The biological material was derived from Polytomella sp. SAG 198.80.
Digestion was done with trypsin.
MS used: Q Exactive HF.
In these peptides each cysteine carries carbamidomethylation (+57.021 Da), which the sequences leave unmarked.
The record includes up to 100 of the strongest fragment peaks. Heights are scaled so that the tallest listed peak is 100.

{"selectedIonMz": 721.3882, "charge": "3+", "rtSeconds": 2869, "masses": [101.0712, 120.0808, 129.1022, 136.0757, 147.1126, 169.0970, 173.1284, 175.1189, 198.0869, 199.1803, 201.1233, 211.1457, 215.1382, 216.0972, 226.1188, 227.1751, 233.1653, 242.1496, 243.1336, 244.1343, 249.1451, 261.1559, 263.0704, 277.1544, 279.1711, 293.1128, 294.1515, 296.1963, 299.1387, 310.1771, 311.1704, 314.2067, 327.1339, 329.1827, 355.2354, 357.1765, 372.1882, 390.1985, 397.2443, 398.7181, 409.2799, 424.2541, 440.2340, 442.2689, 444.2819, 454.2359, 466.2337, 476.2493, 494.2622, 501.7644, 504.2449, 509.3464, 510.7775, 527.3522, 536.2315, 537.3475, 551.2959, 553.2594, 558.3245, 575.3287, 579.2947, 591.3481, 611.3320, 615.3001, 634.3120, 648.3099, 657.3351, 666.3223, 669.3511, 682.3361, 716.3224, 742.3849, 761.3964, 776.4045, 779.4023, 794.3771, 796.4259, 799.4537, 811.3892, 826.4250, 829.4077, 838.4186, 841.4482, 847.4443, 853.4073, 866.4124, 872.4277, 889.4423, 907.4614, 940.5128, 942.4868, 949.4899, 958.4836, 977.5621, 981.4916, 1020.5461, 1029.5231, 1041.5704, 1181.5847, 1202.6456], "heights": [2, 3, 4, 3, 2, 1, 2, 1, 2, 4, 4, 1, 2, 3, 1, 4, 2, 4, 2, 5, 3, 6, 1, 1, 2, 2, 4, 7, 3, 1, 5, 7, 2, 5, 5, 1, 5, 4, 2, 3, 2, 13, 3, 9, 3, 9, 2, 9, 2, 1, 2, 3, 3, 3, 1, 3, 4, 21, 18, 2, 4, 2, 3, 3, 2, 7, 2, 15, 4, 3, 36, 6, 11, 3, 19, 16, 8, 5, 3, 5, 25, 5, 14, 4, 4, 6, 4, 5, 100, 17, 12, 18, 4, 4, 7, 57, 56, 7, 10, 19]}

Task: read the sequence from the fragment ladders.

Precursor (3+) at m/z 721.3882: neutral mass 2161.143 Da.

From a start of water plus a proton (19.018), the y ions read from the C-terminal end:
y1 147.1126: +128.0948 = K
y2 261.1559: +114.0433 = N
y3 390.1985: +129.0426 = E
y4 553.2594: +163.0609 = Y
y5 716.3224: +163.0630 = Y
y6 829.4077: +113.0853 = L/I
y7 942.4868: +113.0791 = L/I
y8 1029.5231: +87.0363 = S
From the end of the y ladder to the whole peptide (MH+): 1132.63 = a gap of unknown composition

b series read N-terminus first; origin at a proton (1.007):
b2 243.1336: +242.1263 = a gap that could be E + L/I, or K + N
b 579.2947: +336.1611 = a gap of unknown composition
b 666.3223: +87.0276 = S
b 779.4023: +113.0800 = L/I
b 907.4614: +128.0591 = Q
b 1020.5461: +113.0847 = L/I

Given the precursor mass, the b ion at 1020.5461 and the y ion at 1029.5231 break bonds that are 113.09 apart: L/I

What the steps support is [gap 242.1263][gap 336.1611]SLQLLSLLYYENK; they leave the rest open. Any L could be I.

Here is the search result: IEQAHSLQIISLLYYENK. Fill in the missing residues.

242.1263 Da is IE, whose residues add up to 242.127.
336.1611 Da is QAH, whose residues add up to 336.155.
Whole peptide: calculated 2161.142 Da, measured 2161.143.

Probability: 99%
Ions assigned:
* 101.07 = imm Q
* 129.10 = y1-H2O
* 136.08 = imm Y
* 147.11 = y1
* 173.13 = internal SL-CO
* 199.18 = internal II-CO
* 201.12 = internal SL
* 215.14 = a2
* 227.18 = internal II
* 242.15 = internal LQ
* 243.13 = b2
* 261.16 = y2
* 277.15 = internal LY
* 293.11 = internal YE
* 296.20 = internal IIS-H2O
* 299.14 = internal YY-CO
* 311.17 = internal SLQ-H2O
* 314.21 = internal IIS
* 327.13 = internal YY
* 329.18 = internal SLQ
* 355.24 = internal LQI
* 372.19 = y3-H2O
* 390.20 = y3
* 442.27 = internal SLQI
* 454.24 = b8++
* 510.78 = b9++
* 536.23 = y4-NH3
* 551.30 = a5
* 553.26 = y4
* 579.29 = b5
* 648.31 = b6-H2O
* 666.32 = b6
* 716.32 = y5
* 761.40 = b7-H2O
* 779.40 = b7
* 811.39 = y6-H2O
* 829.41 = y6
* 889.44 = b8-H2O
* 907.46 = b8
* 942.49 = y7
* 1020.55 = b9
* 1029.52 = y8
* 1202.65 = b11-H2O